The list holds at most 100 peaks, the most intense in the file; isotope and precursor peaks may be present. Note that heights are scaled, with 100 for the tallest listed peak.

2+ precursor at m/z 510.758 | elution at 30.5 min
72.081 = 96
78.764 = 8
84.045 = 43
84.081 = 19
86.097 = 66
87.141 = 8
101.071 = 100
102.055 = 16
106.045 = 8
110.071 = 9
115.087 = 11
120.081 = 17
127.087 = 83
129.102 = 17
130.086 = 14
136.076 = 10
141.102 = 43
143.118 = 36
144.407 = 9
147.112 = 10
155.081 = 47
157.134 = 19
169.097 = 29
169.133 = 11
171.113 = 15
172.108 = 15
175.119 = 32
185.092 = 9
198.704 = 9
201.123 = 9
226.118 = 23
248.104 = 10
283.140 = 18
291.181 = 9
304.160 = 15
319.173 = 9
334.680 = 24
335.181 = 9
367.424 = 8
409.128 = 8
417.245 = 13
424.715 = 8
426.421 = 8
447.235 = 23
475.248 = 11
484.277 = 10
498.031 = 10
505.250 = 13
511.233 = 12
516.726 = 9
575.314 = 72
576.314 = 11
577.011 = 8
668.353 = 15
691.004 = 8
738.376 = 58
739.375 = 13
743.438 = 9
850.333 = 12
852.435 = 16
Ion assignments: 84.045 [E-H2O immonium], 86.097 [L/I immonium], 101.071 [Q immonium], 102.055 [E immonium], 127.087 [a2], 136.076 [Y immonium], 155.081 [b2], 175.119 [y1], 283.140 [b3], 304.160 [y2], 417.245 [y3], 424.715 [y7-H2O 2+], 575.314 [y5], 576.314 [y5 iso1], 738.376 [y6], 739.375 [y6 iso1]
Sequences that fit:
1. GPQYGTLER - near certain
Mods: none; Calculated monoisotopic mass: 1019.5036 Da; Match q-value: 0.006; Protein: Protein kinase C and casein kinase substrate in neurons 2 (PACSIN2, A0A671VY08); Measured neutral mass: 1019.501 Da

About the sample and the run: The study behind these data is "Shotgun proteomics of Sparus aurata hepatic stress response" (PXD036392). The sample was obtained from Sparus aurata. Experimental condition: material: liver; trial: net handling; time: 45 days. Proteins were subjected to digestion with trypsin. The data come from Q Exactive.